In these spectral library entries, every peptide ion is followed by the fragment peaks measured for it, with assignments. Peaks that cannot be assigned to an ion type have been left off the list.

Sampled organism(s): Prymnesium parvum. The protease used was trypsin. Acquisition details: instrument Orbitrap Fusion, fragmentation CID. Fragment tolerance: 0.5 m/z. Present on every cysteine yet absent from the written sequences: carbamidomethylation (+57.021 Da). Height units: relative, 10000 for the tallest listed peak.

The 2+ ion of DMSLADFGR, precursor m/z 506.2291
765.43:10000 = y7
565.33:9830 = y5
497.23:7480 = p-H2O²⁺
494.26:4937 = y4
429.18:3936 = b4-H2O
247.08:3534 = b2
678.39:3121 = y6
219.08:3049 = a2
447.18:2717 = b4
334.11:2430 = b3
766.39:2415 = y7 isotope
518.25:1759 = b5
379.22:1223 = y3
232.18:871 = y2
780.37:810 = b7
316.12:750 = b3-H2O
633.30:701 = b6
Probability: 0.99

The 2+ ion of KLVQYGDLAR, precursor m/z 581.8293
921.55:10000 = y8
359.30:8440 = y3
694.39:7514 = y6
804.41:6293 = b7
572.71:5627 = p-H2O²⁺
822.49:5493 = y7
922.43:3959 = y8 isotope
1034.50:3828 = y9
531.31:3698 = y5
341.26:2688 = b3
323.29:2429 = b3-H2O
452.29:2223 = b4-NH3
632.42:1707 = b5
242.19:1539 = b2
695.36:1471 = y6 isotope
175.24:1253 = y1
532.36:920 = y5 isotope
224.22:806 = b2-H2O
360.20:702 = y3 isotope
Probability: 0.99

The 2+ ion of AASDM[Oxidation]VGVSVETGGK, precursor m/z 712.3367
833.53:10000 = y9
677.36:9912 = y7
747.34:4131 = b8
591.30:3826 = b6
703.33:2935 = p-H2O²⁺
491.26:2634 = y5
932.58:2283 = y10
641.32:2159 = y13²⁺
678.37:2052 = y7 isotope
573.27:1995 = b6-H2O
362.26:1792 = y4
776.45:1711 = y8
590.29:1597 = y6
492.20:1558 = b5
729.40:1245 = b8-H2O
1079.67:1071 = y11
648.23:1030 = b7
748.35:920 = b8 isotope
261.20:867 = y3
345.11:535 = b4
363.17:455 = y4 isotope
1163.45:419 = b12
563.33:417 = a6
777.34:363 = y8 isotope
1080.55:329 = y11 isotope
630.27:312 = b7-H2O
1044.57:286 = b11-H2O
473.26:275 = y5-H2O
730.29:260 = b8-H2O isotope
540.33:257 = y11²⁺
1194.65:249 = y12
1281.65:247 = y13
597.82:231 = y12²⁺
1145.58:206 = b12-H2O
649.38:202 = b7 isotope
1282.69:180 = y13 isotope
1164.42:150 = b12 isotope
Probability: 0.99

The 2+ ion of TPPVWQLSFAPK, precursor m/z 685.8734
1172.67:10000 = y10
586.79:6206 = y10²⁺
635.36:3799 = y11²⁺
976.59:3694 = y8
676.73:3547 = p-H2O²⁺
549.33:1565 = y5
790.44:1547 = y7
662.46:1459 = y6
1127.57:1307 = b10
581.34:1168 = b5
1075.61:1059 = y9
244.14:892 = y2
395.24:804 = b4
804.37:754 = b7-H2O
1056.57:698 = b9
315.23:676 = y3
822.40:655 = b7
462.33:556 = y4
296.19:464 = b3
663.27:449 = y6 isotope
199.20:427 = b2
892.47:424 = b8-NH3
563.35:331 = b5-H2O
823.51:317 = b7 isotope
709.36:316 = b6
1224.65:306 = b11
278.18:275 = b3-H2O
582.23:246 = b5 isotope
791.41:242 = y7 isotope
Probability: 0.99